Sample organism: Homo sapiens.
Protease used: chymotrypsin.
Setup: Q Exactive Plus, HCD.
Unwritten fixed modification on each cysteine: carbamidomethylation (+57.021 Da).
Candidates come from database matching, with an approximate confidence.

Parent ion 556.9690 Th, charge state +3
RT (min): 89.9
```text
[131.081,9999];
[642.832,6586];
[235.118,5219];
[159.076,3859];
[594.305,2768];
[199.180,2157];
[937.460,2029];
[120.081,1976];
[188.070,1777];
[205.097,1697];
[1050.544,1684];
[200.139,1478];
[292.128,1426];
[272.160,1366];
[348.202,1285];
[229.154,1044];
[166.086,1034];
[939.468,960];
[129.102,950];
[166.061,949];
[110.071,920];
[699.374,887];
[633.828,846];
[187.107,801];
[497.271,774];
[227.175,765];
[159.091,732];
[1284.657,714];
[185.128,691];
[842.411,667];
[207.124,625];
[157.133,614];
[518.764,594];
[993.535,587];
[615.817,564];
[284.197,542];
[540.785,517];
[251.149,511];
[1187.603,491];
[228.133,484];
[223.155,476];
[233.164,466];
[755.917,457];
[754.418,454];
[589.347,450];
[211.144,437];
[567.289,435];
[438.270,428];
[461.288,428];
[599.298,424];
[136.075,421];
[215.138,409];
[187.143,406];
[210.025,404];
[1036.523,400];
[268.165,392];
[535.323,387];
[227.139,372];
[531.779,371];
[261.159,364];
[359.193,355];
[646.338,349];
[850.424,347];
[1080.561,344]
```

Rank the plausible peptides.
1. SAIIPHISTKTIDSW: almost certain, 99%

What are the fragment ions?
y1 = 205.097 | y2 = 292.128 | y7 = 850.424 | y8 = 937.460 | y9 = 1050.544 | y10 = 1187.603 | y10^2+ = 594.305 | y11 = 1284.657 | y11^2+ = 642.832 | y12^2+ = 699.374 | y13^2+ = 755.917 | b2 = 159.076 | b3 = 272.160 | y11-18^2+ = 633.828 | a2 = 131.081 | internal AI-28 = 157.133 | internal AI = 185.128 | internal TI-28 = 187.143 | internal II-28 = 199.180 | internal PH-28 = 207.124 | internal IP = 211.144 | internal TI = 215.138 | internal HI-28 = 223.155 | internal II = 227.175 | internal PH = 235.118 | internal HI = 251.149 | internal IPH = 348.202 | internal IIPH = 461.288 | imm(H) = 110.071 | imm(W) = 159.091

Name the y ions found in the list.
y1, y2, y7, y8, y9, y10, y11, y12 and y13.

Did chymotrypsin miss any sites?
No missed cleavages.